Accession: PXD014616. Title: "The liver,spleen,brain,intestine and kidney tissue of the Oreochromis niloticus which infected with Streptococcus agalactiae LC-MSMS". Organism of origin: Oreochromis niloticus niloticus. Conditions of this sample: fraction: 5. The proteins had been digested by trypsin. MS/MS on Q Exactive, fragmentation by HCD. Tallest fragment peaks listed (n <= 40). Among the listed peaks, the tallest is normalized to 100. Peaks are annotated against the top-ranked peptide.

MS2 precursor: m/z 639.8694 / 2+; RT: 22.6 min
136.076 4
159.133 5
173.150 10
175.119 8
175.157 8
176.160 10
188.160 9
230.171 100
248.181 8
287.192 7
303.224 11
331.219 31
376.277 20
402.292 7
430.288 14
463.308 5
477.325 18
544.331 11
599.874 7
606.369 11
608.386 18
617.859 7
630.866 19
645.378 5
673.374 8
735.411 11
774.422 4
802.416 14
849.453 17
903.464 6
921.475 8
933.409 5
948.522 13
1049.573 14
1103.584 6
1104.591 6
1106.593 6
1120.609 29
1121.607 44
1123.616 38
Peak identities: 376.277: y1+, 477.325: y2+, 606.369: y3+, 735.411: y4+, 849.453: y5+, 948.522: y6+, 331.219: b1+, 430.288: b2+, 544.331: b3+, 673.374: b4+, 802.416: b5+, 903.464: b6+, 303.224: a1+, 402.292: a2+, 645.378: a4+, 774.422: a5+, 630.866: precursor-H2O++, 230.171: intact tag
First choice: (+229.16)-TVNEETK(+229.16)
ID confidence: 99%
PTMs: a TMT 6/10/11-plex tag on the N-terminus and a TMT 6/10/11-plex tag on K7
Calculated mass: 1277.7233 Da
Cleavages seen: 6 of 6
Organism: Oreochromis niloticus